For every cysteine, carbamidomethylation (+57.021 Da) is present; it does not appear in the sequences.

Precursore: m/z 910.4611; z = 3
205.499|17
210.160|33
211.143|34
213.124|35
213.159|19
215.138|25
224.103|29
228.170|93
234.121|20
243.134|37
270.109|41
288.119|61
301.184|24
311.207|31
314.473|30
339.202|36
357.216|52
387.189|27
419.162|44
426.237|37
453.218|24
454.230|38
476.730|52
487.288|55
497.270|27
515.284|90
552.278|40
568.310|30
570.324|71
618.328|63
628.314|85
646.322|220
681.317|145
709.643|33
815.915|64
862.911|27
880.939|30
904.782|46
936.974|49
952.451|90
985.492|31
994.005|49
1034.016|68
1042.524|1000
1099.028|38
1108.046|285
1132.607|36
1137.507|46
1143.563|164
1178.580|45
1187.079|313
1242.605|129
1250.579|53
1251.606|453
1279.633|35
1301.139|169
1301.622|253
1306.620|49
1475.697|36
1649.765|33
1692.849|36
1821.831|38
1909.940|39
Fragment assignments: 210.160 (b(2)-H2O), 211.143 (b(2)-NH3), 215.138 (int(LE-CO)), 228.170 (b(2)), 243.134 (int(LE)), 270.109 (int(ESA-H2O)), 288.119 (int(ESA)), 339.202 (b(3)-H2O), 357.216 (b(3)), 387.189 (int(VESA)), 419.162 (int(ESAM)), 426.237 (b(4)-H2O), 454.230 (int(PNLE)), 476.730 (y(7) 2+), 487.288 (a(5)), 497.270 (b(5)-H2O), 515.284 (b(5)), 552.278 (y(4)), 618.328 (a(6)), 628.314 (b(6)-H2O), 646.322 (b(6)), 681.317 (y(5)), 815.915 (y(13) 2+), 880.939 (b(16)-NH3 2+), 904.782 (precursor-NH3 3+), 936.974 (y(15) 2+), 952.451 (y(7)), 985.492 (y(16)-NH3 2+), 994.005 (y(16) 2+), 1034.016 (y(17)-NH3 2+), 1042.524 (y(17) 2+), 1099.028 (y(18)-H2O 2+), 1108.046 (y(18) 2+), 1143.563 (y(19) 2+), 1178.580 (y(20)-NH3 2+), 1187.079 (y(20) 2+), 1242.605 (y(21)-H2O 2+), 1250.579 (y(10)-NH3), 1251.606 (y(21) 2+), 1301.139 (y(22) 2+)
Candidate sequences:
1. KVESAMPNLELHLISDRDEFTER | 0.99
Modifications: none
Elemental formula: C117H189N33O40S
Theoretical neutral mass: 2728.3490 Da
Precursor error: +4.6 ppm
Matched intensity: 82%
Bond coverage: 12 of 22
From protein: Oxidoreductase NAD-binding domain protein (HMP0721_1770, E6MID5)
Species: Pseudoramibacter alactolyticus
Order taken from the database: L9-E10, L11-D16, R17-D18, F20-R23

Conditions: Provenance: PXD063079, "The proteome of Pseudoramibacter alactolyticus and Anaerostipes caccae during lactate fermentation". Species in the dataset: Anaerostipes caccae and Pseudoramibacter alactolyticus. Sample details: material: cells; time: mid-exponential phase. Peptides were generated by digestion with trypsin. Instrument and fragmentation method: Q Exactive, HCD.